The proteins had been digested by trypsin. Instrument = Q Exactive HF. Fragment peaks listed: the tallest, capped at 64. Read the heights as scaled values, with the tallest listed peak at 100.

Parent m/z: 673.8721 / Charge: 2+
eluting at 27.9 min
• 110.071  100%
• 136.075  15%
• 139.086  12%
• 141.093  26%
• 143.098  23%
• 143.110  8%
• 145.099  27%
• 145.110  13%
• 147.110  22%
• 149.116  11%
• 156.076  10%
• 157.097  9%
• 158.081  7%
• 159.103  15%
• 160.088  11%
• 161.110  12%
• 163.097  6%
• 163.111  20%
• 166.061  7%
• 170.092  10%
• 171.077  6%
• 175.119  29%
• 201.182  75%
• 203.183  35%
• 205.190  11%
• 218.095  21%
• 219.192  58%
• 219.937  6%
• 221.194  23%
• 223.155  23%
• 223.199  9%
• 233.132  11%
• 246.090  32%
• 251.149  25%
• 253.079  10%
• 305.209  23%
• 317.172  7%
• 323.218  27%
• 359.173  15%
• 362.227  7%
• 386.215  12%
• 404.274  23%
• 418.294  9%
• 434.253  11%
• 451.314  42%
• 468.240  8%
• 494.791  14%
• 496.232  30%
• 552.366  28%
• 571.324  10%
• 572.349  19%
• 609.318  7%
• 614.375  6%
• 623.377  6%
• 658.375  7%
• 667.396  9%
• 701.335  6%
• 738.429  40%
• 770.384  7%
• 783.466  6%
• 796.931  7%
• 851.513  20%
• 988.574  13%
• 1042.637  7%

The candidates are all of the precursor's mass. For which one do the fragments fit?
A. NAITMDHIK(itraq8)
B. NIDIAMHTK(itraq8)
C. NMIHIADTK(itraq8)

It is C, NMIHIADTK(itraq8).

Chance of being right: 0.99
Peak assignments: 451.314 = y1+; 552.366 = y2+; 667.396 = y3+; 738.429 = y4+; 851.513 = y5+; 988.574 = y6+; 494.791 = y6++; 246.090 = b2+; 359.173 = b3+; 496.232 = b4+; 609.318 = b5+; 218.095 = a2+; 468.240 = a4+; 110.071 = imm(H)